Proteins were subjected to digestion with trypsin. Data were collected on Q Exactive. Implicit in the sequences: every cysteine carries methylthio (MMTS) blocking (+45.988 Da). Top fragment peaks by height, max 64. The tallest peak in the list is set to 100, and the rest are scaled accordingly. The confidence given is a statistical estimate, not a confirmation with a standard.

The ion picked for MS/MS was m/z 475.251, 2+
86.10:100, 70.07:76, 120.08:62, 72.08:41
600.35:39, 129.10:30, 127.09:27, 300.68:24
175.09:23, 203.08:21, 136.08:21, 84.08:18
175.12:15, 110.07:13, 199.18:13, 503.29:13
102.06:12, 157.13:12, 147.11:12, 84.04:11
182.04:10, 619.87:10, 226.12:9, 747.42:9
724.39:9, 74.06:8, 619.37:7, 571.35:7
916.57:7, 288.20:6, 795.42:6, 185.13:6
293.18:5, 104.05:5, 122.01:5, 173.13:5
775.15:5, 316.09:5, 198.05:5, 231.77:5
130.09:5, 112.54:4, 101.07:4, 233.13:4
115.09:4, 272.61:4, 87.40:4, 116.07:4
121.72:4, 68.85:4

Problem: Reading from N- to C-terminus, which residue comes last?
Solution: That is arginine (R).

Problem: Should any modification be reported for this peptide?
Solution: No modifications to list.

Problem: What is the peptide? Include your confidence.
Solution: AMFPSLQR
Confidence in the match: 0.95
Alternative assignments: none found

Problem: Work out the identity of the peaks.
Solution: imm(L/I) (86.10), imm(P) (70.07), imm(F) (120.08), y5 (600.35), y5++ (300.68), a2 (175.09), b2 (203.08), y1 (175.12), y4 (503.29), imm(Q-NH3) (84.04), y6 (747.42), imm(M) (104.05), imm(Q) (101.07)

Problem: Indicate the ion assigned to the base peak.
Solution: m/z: 86.10 | Ion: imm(L/I) | Description: the immonium ion of leucine or isoleucine

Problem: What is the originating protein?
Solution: Staphylococcal nuclease domain-containing protein 1 (LOC103513620, A0A3Q0J2B4), residues 89 to 96.

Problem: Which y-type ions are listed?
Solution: y1, y4, y5 and y6.

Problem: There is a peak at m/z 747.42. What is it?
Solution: m/z 747.42 is labelled y6, which refers to the last 6 residues (FPSLQR), charge 1+.